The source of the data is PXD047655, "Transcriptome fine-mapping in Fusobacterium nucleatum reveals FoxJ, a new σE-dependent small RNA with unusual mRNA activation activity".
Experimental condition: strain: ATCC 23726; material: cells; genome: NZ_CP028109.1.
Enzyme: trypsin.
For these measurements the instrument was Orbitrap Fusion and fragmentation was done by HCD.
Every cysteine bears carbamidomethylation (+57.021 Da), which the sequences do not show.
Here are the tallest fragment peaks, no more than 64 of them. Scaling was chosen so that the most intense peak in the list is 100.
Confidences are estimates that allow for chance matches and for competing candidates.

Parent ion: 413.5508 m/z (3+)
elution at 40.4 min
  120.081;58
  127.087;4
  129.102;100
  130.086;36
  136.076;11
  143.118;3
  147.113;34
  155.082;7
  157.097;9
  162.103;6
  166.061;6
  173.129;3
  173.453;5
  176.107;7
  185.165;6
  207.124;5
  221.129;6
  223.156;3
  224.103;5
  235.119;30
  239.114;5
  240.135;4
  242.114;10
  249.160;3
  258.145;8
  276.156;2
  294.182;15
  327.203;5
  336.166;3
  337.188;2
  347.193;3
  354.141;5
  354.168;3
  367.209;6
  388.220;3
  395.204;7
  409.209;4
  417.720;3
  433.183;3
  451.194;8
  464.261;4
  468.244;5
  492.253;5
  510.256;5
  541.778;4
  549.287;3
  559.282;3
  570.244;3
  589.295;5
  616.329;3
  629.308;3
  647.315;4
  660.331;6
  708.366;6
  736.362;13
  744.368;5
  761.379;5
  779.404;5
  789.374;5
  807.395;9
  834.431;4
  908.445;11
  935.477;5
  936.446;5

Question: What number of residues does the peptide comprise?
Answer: Number of residues: 11.

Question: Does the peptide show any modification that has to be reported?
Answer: The answer is no.

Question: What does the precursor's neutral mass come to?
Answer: Result 1237.631 Da; calc: (m/z − 1.00728) × 3.

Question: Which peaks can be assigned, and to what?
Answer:
129.102 → a2
120.081 → F immonium
130.086 → y1-NH3
147.113 → y1
157.097 → b2
258.145 → y2-H2O
468.244 → y8++
935.477 → y8
409.209 → y7-NH3++
541.778 → y9++
834.431 → y7
417.720 → y7++
347.193 → y3
276.156 → y2

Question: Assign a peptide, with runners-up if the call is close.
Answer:
* GVFTTRTEAEK 0.99